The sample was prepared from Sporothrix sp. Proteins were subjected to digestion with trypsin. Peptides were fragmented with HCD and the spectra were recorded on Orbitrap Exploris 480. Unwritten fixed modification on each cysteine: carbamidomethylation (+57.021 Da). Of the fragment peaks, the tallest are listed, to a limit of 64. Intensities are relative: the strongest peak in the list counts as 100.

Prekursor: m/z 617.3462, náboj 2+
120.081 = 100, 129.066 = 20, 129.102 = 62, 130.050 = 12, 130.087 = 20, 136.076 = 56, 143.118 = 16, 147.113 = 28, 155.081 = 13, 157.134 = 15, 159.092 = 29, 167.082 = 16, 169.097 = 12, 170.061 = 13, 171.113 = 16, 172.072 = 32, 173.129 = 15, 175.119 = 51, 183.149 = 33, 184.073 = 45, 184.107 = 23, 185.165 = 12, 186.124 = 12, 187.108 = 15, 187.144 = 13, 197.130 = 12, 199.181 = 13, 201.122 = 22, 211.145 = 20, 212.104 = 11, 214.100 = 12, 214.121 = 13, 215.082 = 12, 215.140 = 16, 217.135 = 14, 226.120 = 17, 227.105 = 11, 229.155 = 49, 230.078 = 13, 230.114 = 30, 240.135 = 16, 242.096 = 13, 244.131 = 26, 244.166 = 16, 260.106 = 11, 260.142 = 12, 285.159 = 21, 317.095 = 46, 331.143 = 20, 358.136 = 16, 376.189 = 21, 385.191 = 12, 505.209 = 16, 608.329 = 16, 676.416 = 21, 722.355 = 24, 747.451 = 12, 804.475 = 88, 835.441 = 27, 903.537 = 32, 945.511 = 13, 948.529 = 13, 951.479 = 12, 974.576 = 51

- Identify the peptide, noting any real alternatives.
  QMAVGAFAVALR - very high

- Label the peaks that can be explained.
  imm F 120.081
y8 804.475
y1 175.119
y10 974.576
y9 903.537
y6 676.416
b3 331.143
prec-H2O^2 608.329
b2-H2O 242.096
y7 747.451
b2 260.106

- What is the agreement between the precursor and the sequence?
  Computed m/z 617.3423, giving +6.4 ppm error.

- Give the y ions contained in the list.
  y1, y6, y7, y8, y9 and y10.

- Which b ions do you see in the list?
  b2 and b3.